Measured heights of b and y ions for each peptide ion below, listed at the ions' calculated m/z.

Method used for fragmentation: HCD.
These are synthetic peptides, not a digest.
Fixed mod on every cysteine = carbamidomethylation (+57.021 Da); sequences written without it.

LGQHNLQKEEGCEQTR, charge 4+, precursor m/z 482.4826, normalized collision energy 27
171.113/5 = b2
175.119/6 = y1
202.616/3 = y3++
218.619/2 = b4++
275.640/2 = b5++
276.167/23 = y2
332.182/3 = b6++
347.153/3 = y5++
396.212/2 = b7++
404.225/39 = y3
412.211/4 = b11+++
436.230/3 = b4
465.554/4 = b12+++
508.568/5 = b13+++
533.268/34 = y4
543.586/13 = y13+++
550.273/4 = b5
568.754/3 = y9++
586.273/4 = y14+++
589.302/6 = b10++
605.280/100 = y15+++
617.812/16 = b11++
632.783/6 = y10++
663.357/4 = b6
689.325/9 = y11++
693.298/4 = y5
697.828/11 = b12++
746.346/5 = y12++
750.320/4 = y6
762.349/5 = b13++
791.416/7 = b7
814.876/7 = y13++
879.362/4 = y7

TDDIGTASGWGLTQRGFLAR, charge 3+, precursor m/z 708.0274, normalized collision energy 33
175.119/7 = y1
217.082/13 = b2
332.109/44 = b3
531.314/1 = y9++
559.825/5 = y10++
563.330/2 = y5
652.865/3 = y11++
681.375/8 = y12++
724.891/19 = y13++
760.410/23 = y14++
810.934/19 = y15++
839.445/100 = y16++
895.987/16 = y17++
953.500/15 = y18++

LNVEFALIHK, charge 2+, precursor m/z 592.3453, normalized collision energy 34
147.113/8 = y1
228.134/100 = b2
284.172/57 = y2
327.203/13 = b3
364.726/1 = y6++
397.256/18 = y3
429.248/1 = y7++
456.245/3 = b4
478.782/5 = y8++
510.340/11 = y4
535.803/4 = y9++
581.377/19 = y5
603.314/1 = b5
674.351/4 = b6
728.445/46 = y6
787.435/2 = b7
857.488/47 = y7
956.556/31 = y8
1070.599/9 = y9

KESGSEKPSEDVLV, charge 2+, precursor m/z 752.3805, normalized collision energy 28
118.086/2 = y1
231.170/22 = y2
258.145/5 = b2
330.239/1 = y3
345.177/4 = b3
402.198/2 = b4
422.214/1 = b8++
465.730/1 = b9++
489.230/4 = b5
530.251/8 = b10++
574.308/1 = y5
587.765/44 = b11++
618.273/14 = b6
623.812/11 = y12++
637.299/100 = b12++
693.841/99 = b13++
746.368/24 = b7
758.393/12 = y7
843.421/1 = b8
886.488/3 = y8
930.453/1 = b9
1015.531/1 = y9
1059.495/5 = b10
1102.563/1 = y10
1159.584/1 = y11
1174.522/5 = b11
1246.616/6 = y12
1273.591/8 = b12
1375.659/1 = y13

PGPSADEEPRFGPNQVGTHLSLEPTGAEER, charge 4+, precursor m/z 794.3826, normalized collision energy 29
155.081/23 = b2
175.119/12 = y1
304.162/12 = y2
339.166/7 = b4
380.185/18 = y7++
410.203/5 = b5
525.230/11 = b6
561.263/7 = y5
645.657/6 = y18+++
658.642/22 = b19+++
662.310/9 = y6
669.836/9 = y12++
696.336/25 = b20+++
720.360/12 = y13++
725.347/25 = b21+++
726.331/9 = b14++
759.363/100 = y7
763.042/6 = b22+++
783.316/14 = b8
798.072/27 = y22+++
798.405/45 = y15++
806.056/25 = b23+++
839.895/5 = b16++
841.086/6 = y23+++
868.405/11 = b17++
884.100/11 = y24+++
888.406/27 = y8
918.929/13 = b18++
919.456/13 = y17++
922.442/10 = y25+++
967.982/8 = y18++
975.132/9 = y27+++
987.459/14 = b19++
996.493/8 = y19++
1001.490/21 = y9
1007.483/21 = y28+++
1026.490/30 = y29+++
1088.522/43 = y10
1201.606/13 = y11

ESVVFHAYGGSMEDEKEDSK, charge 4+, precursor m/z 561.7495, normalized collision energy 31
147.113/17 = y1
217.082/7 = b2
234.145/100 = y2
303.658/3 = y5++
316.150/2 = b3
349.172/8 = y3
350.177/1 = b6++
368.180/9 = y6++
425.693/7 = y7++
478.214/10 = y4
490.214/8 = y8++
555.735/8 = y9++
561.570/58 = y15+++
599.251/15 = y10++
606.309/13 = y5
610.593/64 = y16+++
627.761/12 = y11++
633.285/3 = b12++
643.616/49 = y17+++
656.272/38 = y12++
676.639/12 = y18+++
699.346/1 = b6
705.649/5 = y19+++
735.352/10 = y6
737.804/29 = y13++
773.322/51 = y14++
841.852/14 = y15++
850.379/20 = y7
915.386/5 = y16++
979.421/14 = y8
1110.462/3 = y9
1197.494/2 = y10
1311.537/4 = y12
1474.600/2 = y13
1545.637/1 = y14

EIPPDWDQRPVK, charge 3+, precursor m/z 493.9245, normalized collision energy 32
147.113/13 = y1
243.134/14 = b2
314.200/26 = y5++
343.234/5 = y3
437.239/1 = b4
464.754/13 = y7++
522.267/7 = y8++
570.793/80 = y9++
619.320/100 = y10++
627.394/21 = y5
742.421/5 = y6
928.500/8 = y7
1043.527/8 = y8
1140.580/9 = y9

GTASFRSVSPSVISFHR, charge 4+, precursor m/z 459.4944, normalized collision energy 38
156.593/1 = y2++
159.076/17 = b2
175.119/43 = y1
273.643/5 = y4++
312.178/15 = y2
330.185/2 = y5++
459.246/31 = y3
546.278/100 = y4
659.362/58 = y5
758.431/14 = y6
845.463/17 = y7
893.448/4 = b9
942.516/5 = y8

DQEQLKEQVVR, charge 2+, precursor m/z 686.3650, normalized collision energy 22
175.119/15 = y1
244.093/15 = b2
274.187/6 = y2
373.135/9 = b3
373.256/3 = y3
500.301/9 = y8++
501.194/13 = b4
501.314/12 = y4
564.822/21 = y9++
614.278/15 = b5
628.852/100 = y10++
630.357/24 = y5
742.373/2 = b6
758.452/22 = y6
999.595/7 = y8
1098.543/3 = b9
1128.637/7 = y9
1197.611/6 = b10

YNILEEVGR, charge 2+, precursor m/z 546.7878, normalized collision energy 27
175.119/2 = y1
232.140/7 = y2
278.114/100 = b2
331.209/8 = y3
351.693/1 = y6++
391.198/26 = b3
408.235/3 = y7++
460.251/20 = y4
465.256/1 = y8++
504.282/3 = b4
589.294/66 = y5
633.324/1 = b5
702.378/84 = y6
762.367/1 = b6
815.462/49 = y7
861.435/1 = b7
929.505/11 = y8

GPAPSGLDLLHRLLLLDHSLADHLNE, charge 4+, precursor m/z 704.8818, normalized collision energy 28
155.081/100 = b2
226.119/61 = b3
262.103/19 = y2
375.187/4 = y3
410.203/4 = b5
512.246/5 = y4
518.246/9 = y9++
594.681/3 = b17+++
640.367/5 = b18+++
688.844/4 = y12++
698.310/5 = y6
708.064/10 = y18+++
730.751/15 = b21+++
746.406/6 = y19+++
784.101/3 = y20+++
803.108/11 = y21+++
811.394/10 = y7
832.119/17 = y22+++
852.475/12 = b24+++
864.470/96 = y23+++
888.149/27 = y24+++
891.517/8 = b17++
898.427/10 = y8
921.504/3 = b10
948.508/4 = y16++
1035.485/6 = y9
1247.674/5 = y22++

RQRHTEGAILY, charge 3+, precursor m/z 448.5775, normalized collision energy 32
182.081/44 = y1
289.667/1 = b4++
295.165/6 = y2
404.712/7 = b6++
433.223/14 = b7++
441.268/2 = b3
468.742/100 = b8++
525.284/82 = b9++
581.826/21 = b10++
936.476/4 = b8
1049.560/1 = b9